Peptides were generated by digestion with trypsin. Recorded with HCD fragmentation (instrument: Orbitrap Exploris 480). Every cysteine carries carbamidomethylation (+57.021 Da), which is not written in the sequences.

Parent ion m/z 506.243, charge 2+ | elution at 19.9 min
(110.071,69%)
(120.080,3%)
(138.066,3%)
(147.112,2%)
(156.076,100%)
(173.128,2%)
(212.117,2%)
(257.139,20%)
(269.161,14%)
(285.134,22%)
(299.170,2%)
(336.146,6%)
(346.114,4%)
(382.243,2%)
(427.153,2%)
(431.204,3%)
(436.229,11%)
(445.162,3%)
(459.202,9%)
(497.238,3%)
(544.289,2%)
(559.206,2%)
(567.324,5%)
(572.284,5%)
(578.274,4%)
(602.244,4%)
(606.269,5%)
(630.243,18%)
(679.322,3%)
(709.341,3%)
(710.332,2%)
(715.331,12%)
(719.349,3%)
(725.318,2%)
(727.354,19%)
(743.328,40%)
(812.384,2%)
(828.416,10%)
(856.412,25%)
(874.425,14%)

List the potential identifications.
HFCGGALIH
Match confidence: high, 99%

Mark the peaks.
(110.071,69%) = imm. H
(120.080,3%) = imm. F
(138.066,3%) = y1-H2O
(147.112,2%) = n/a
(156.076,100%) = y1
(173.128,2%) = n/a
(212.117,2%) = n/a
(257.139,20%) = a2
(269.161,14%) = y2
(285.134,22%) = b2
(299.170,2%) = internal GGAL
(336.146,6%) = n/a
(346.114,4%) = internal CGGA
(382.243,2%) = y3
(427.153,2%) = b3-H2O
(431.204,3%) = n/a
(436.229,11%) = n/a
(445.162,3%) = b3
(459.202,9%) = n/a
(497.238,3%) = precursor-H2O 2+
(544.289,2%) = n/a
(559.206,2%) = b5
(567.324,5%) = y6
(572.284,5%) = n/a
(578.274,4%) = n/a
(602.244,4%) = n/a
(606.269,5%) = n/a
(630.243,18%) = b6
(679.322,3%) = n/a
(709.341,3%) = n/a
(710.332,2%) = n/a
(715.331,12%) = a7
(719.349,3%) = n/a
(725.318,2%) = b7-H2O
(727.354,19%) = y7
(743.328,40%) = b7
(812.384,2%) = n/a
(828.416,10%) = a8
(856.412,25%) = b8
(874.425,14%) = y8

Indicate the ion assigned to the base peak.
That peak, m/z 156.076, is y1: the last residue (H), charge 1+.

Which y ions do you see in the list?
y1, y2, y3, y6, y7 and y8.